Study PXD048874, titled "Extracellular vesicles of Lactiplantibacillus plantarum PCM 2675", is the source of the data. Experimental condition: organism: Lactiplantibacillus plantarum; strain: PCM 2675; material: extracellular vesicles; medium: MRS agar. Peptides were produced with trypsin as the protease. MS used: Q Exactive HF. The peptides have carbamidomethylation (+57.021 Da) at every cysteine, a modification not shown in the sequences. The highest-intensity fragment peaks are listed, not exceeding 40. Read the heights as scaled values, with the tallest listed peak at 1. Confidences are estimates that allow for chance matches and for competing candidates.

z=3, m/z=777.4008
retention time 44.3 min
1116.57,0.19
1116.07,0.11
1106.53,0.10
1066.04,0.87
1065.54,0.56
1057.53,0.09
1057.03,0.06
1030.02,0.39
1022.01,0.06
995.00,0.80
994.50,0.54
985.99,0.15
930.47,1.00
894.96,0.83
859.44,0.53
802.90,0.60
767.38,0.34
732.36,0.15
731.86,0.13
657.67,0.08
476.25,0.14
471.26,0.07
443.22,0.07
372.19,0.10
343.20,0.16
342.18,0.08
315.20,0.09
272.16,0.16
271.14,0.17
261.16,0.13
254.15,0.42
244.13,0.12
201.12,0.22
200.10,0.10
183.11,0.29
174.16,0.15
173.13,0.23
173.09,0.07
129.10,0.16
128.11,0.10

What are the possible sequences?
VTAAQAALAAAERPTTTTESQNK (prob. 99%)

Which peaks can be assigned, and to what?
{"930.47": "y18^2", "1066.04": "y21^2 M+1", "894.96": "y17^2", "995.00": "y19^2 M+1", "802.90": "y15^2", "1065.54": "y21^2", "994.50": "y19^2", "859.44": "y16^2", "254.15": "b3-18", "1030.02": "y20^2", "767.38": "y14^2", "183.11": "b2-18", "173.13": "a2", "201.12": "b2", "1116.57": "y22^2 M+1", "271.14": "internal AAQ", "272.16": "b3", "129.10": "y1-18", "343.20": "b4", "732.36": "y13^2 M+1", "985.99": "y19-17^2", "476.25": "y4", "731.86": "y13^2", "261.16": "y2", "244.13": "y2-17", "1116.07": "y22^2", "372.19": "y3-17", "1106.53": "y10", "200.10": "internal AQ", "315.20": "a4", "1057.53": "y21-17^2 M+1", "342.18": "internal AAQA", "471.26": "b5", "173.09": "internal TA", "1057.03": "y21-17^2"}

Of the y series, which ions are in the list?
y2, y4, y10, y13, y14, y15, y16, y17, y18, y19, y20, y21 and y22.

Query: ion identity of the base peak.
The ion y18^2 gives the peak at m/z 930.47; it corresponds to the last 18 residues (AALAAAERPTTTTESQNK), charge 2+.